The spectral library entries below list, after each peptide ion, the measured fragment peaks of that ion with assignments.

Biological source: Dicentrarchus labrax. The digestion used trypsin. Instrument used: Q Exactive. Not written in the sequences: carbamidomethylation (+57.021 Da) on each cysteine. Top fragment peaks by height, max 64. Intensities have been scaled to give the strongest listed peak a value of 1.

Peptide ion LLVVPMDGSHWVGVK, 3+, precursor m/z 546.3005
{199.180, 1.00} <a2>
{227.175, 0.66} <b2>
{663.364, 0.50}
{606.794, 0.44} <y11 2+>
{890.534, 0.41}
{777.450, 0.40}
{984.488, 0.30} <y9>
{201.105, 0.28}
{576.333, 0.27}
{296.197, 0.26} <internal-VVP>
{776.449, 0.26}
{153.102, 0.25}
{171.149, 0.25}
{662.361, 0.21}
{1115.528, 0.18} <y10>
{173.128, 0.18}
{147.113, 0.18} <y1>
{183.113, 0.17}
{889.534, 0.16}
{201.123, 0.16}
{1212.581, 0.15} <y11>
{869.461, 0.15} <y8>
{326.243, 0.15} <b3>
{129.102, 0.14} <y1-H2O>
{575.329, 0.14}
{344.127, 0.13} <internal-PMD>
{303.202, 0.13} <y3>
{213.160, 0.12}
{128.107, 0.11}
{588.350, 0.10} <y5>
{130.086, 0.10} <y1-NH3>
{991.583, 0.09}
{229.100, 0.09}
{402.270, 0.09} <y4>
{811.318, 0.09}
{187.144, 0.09}
{558.267, 0.08} <y10 2+>
{185.165, 0.08}
{120.081, 0.08}
{910.385, 0.08}
{625.239, 0.08} <internal-PMDGSH>
{175.119, 0.07}
{215.139, 0.07}
{725.409, 0.07} <y6>
{159.092, 0.07} <W immonium>
{775.445, 0.07}
{199.144, 0.07}
{1066.478, 0.07}
{169.133, 0.06}
{492.749, 0.06} <y9 2+>
{314.207, 0.06}
{197.128, 0.05}
{967.403, 0.05}
{682.296, 0.05}
{583.226, 0.05}
{969.417, 0.05}
{656.329, 0.04} <y12 2+>
{136.076, 0.04}
{838.388, 0.04}
{783.327, 0.04}
{1037.505, 0.04}
{484.208, 0.03}
{851.432, 0.03}
{812.439, 0.03} <y7>
ID confidence: 0.99

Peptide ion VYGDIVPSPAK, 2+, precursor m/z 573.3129
{136.076, 1.00} <Y immonium>
{235.144, 0.70} <a2>
{499.287, 0.64} <y5>
{883.487, 0.34} <y9>
{315.202, 0.32} <y3>
{86.097, 0.25} <L/I immonium>
{143.118, 0.25}
{133.043, 0.16}
{263.139, 0.15} <b2>
{598.355, 0.14} <y6>
{336.119, 0.13} <internal-YGD>
{481.276, 0.11} <y5-H2O>
{286.139, 0.09} <internal-GDI>
{284.172, 0.09}
{147.113, 0.09} <y1>
{129.102, 0.08} <y1-H2O>
{711.440, 0.08} <y7>
{84.081, 0.07} <K-NH3 immonium>
{815.476, 0.07}
{402.234, 0.07} <y4>
{171.112, 0.07}
{110.072, 0.06}
{130.086, 0.06} <y1-NH3>
{421.208, 0.06}
{435.187, 0.06} <b4>
{520.276, 0.05} <a5>
{120.081, 0.05}
{487.734, 0.05}
{353.182, 0.05} <internal-PSPA>
{544.322, 0.05}
{266.161, 0.05}
{385.207, 0.05} <y4-NH3>
{412.218, 0.04}
{84.045, 0.04}
{826.466, 0.04} <y8>
{218.149, 0.04} <y2>
{221.092, 0.04} <internal-YG>
{1046.547, 0.04} <y10>
{199.107, 0.04}
{449.203, 0.04} <internal-YGDI>
{102.055, 0.04}
{548.271, 0.03} <b5>
{297.192, 0.03} <y3-H2O>
{748.362, 0.03}
{227.102, 0.03}
{657.407, 0.03}
{175.119, 0.03}
{488.257, 0.03}
{371.193, 0.03}
{877.407, 0.03}
{101.071, 0.02}
{331.143, 0.02}
{301.096, 0.02}
{320.160, 0.02} <b3>
{319.107, 0.02}
{185.092, 0.02} <internal-PS>
{91.055, 0.02}
{185.165, 0.02}
{419.229, 0.02}
{479.749, 0.02}
{397.256, 0.02}
{758.453, 0.02}
{357.213, 0.02}
{974.454, 0.02}
ID confidence: 0.99

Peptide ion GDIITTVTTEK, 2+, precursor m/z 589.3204
{86.097, 1.00} <L/I immonium>
{779.413, 0.25} <y7>
{286.139, 0.19} <b3>
{110.071, 0.10}
{655.323, 0.09}
{892.498, 0.09} <y8>
{478.250, 0.09} <y4>
{258.145, 0.08} <a3>
{131.081, 0.07}
{654.820, 0.07}
{678.365, 0.07} <y6>
{175.119, 0.07}
{185.092, 0.07} <internal-TT-H2O>
{129.102, 0.07} <y1-H2O>
{199.180, 0.07}
{147.113, 0.06} <y1>
{377.202, 0.06} <y3>
{120.081, 0.06}
{84.081, 0.05} <K-NH3 immonium>
{577.320, 0.05} <y5>
{173.128, 0.05} <internal-TV-CO>
{167.081, 0.04}
{130.086, 0.04} <y1-NH3>
{84.045, 0.04} <E-H2O immonium>
{636.311, 0.04}
{136.076, 0.04}
{157.097, 0.04}
{215.139, 0.04} <internal-IT>
{173.055, 0.03} <b2>
{201.123, 0.03} <internal-TV>
{159.076, 0.03}
{240.134, 0.03}
{1026.463, 0.03}
{159.091, 0.03}
{127.050, 0.03}
{688.431, 0.03}
{87.056, 0.03}
{283.176, 0.03}
{488.318, 0.02}
{186.124, 0.02}
{274.103, 0.02}
{284.160, 0.02}
{276.154, 0.02} <y2>
{141.102, 0.02}
{387.186, 0.02}
{549.281, 0.02}
{897.417, 0.02}
{145.061, 0.02} <a2>
{403.219, 0.02} <internal-TTVT>
{606.294, 0.02}
{888.509, 0.02}
{102.055, 0.02} <E immonium>
{353.217, 0.02}
{101.071, 0.02}
{202.082, 0.02}
{298.176, 0.02}
{761.403, 0.02} <y7-H2O>
{266.149, 0.02}
{157.061, 0.02}
{333.176, 0.02}
{615.294, 0.01}
{203.102, 0.01} <internal-TT>
{787.102, 0.01}
{817.479, 0.01}
ID confidence: 0.99

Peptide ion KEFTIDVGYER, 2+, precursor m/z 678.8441
{129.102, 1.00}
{623.314, 0.56} <y5>
{1099.541, 0.45} <y9>
{952.470, 0.38} <y8>
{141.102, 0.28}
{175.119, 0.28} <y1>
{1228.577, 0.26} <y10>
{851.421, 0.26} <y7>
{110.072, 0.23}
{738.339, 0.22} <y6>
{120.081, 0.22} <F immonium>
{643.328, 0.21}
{1188.594, 0.21}
{240.134, 0.18} <b2-H2O>
{147.113, 0.18}
{169.097, 0.18}
{862.437, 0.16}
{524.247, 0.15} <y4>
{159.113, 0.15}
{387.204, 0.14} <b3-H2O>
{735.699, 0.12}
{101.071, 0.12}
{405.213, 0.12} <b3>
{258.145, 0.11} <b2>
{287.133, 0.09} <y2-NH3>
{136.076, 0.09} <Y immonium>
{442.745, 0.09}
{241.118, 0.09} <b2-NH3>
{787.071, 0.08}
{130.086, 0.08}
{144.565, 0.08}
{231.097, 0.08}
{102.055, 0.08} <E immonium>
{195.113, 0.08}
{901.902, 0.08}
{119.522, 0.07}
{535.231, 0.07}
{1228.709, 0.07}
{283.348, 0.07}
{534.939, 0.07}
{279.134, 0.07}
{337.387, 0.06}
{155.081, 0.06}
{224.350, 0.06}
{248.058, 0.06}
{158.092, 0.06} <y1-NH3>
{178.362, 0.06}
{167.537, 0.06}
{96.986, 0.06}
{132.838, 0.06}
{109.895, 0.06}
{99.203, 0.06}
{154.145, 0.05}
ID confidence: 0.99

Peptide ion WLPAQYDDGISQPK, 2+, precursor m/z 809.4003
{272.176, 1.00} <a2>
{1022.479, 0.86} <y9>
{297.156, 0.83} <internal-PAQ>
{244.165, 0.68} <y2>
{1318.633, 0.65} <y12>
{141.102, 0.63} <internal-PA-CO>
{629.361, 0.60} <y6>
{255.149, 0.57}
{169.097, 0.56} <internal-PA>
{859.413, 0.54} <y8>
{147.113, 0.51} <y1>
{129.102, 0.49} <y1-H2O>
{120.081, 0.42}
{744.387, 0.34} <y7>
{659.820, 0.34} <y12 2+>
{130.086, 0.30} <y1-NH3>
{187.087, 0.29}
{127.087, 0.29}
{130.065, 0.28}
{642.382, 0.28}
{459.257, 0.25} <y4>
{200.143, 0.25}
{136.076, 0.25} <Y immonium>
{215.139, 0.24}
{355.198, 0.24} <y3-NH3>
{300.170, 0.23} <b2>
{1086.583, 0.23}
{1221.569, 0.22} <y11>
{566.766, 0.22} <y10-H2O 2+>
{1151.540, 0.21} <y10 isotope>
{1150.533, 0.21} <y10>
{315.167, 0.21}
{226.155, 0.20} <y2-H2O>
{175.089, 0.20}
{284.124, 0.19}
{1134.511, 0.19} <y10-NH3 isotope>
{260.197, 0.18}
{203.085, 0.18}
{799.445, 0.18}
{652.346, 0.17}
{1133.508, 0.17} <y10-NH3>
{227.155, 0.17}
{884.501, 0.16}
{159.092, 0.16} <W immonium>
{332.128, 0.16}
{432.224, 0.15}
{443.224, 0.15}
{196.772, 0.15}
{204.134, 0.15}
{283.144, 0.14}
{611.076, 0.14}
{1053.469, 0.14}
{509.016, 0.14}
{442.734, 0.14}
{787.102, 0.14}
{216.098, 0.14} <internal-SQ>
{863.483, 0.14}
{170.060, 0.13}
{608.305, 0.13}
{1526.406, 0.13}
{345.866, 0.13}
{761.300, 0.13}
{198.670, 0.13}
{197.129, 0.11}
ID confidence: 0.99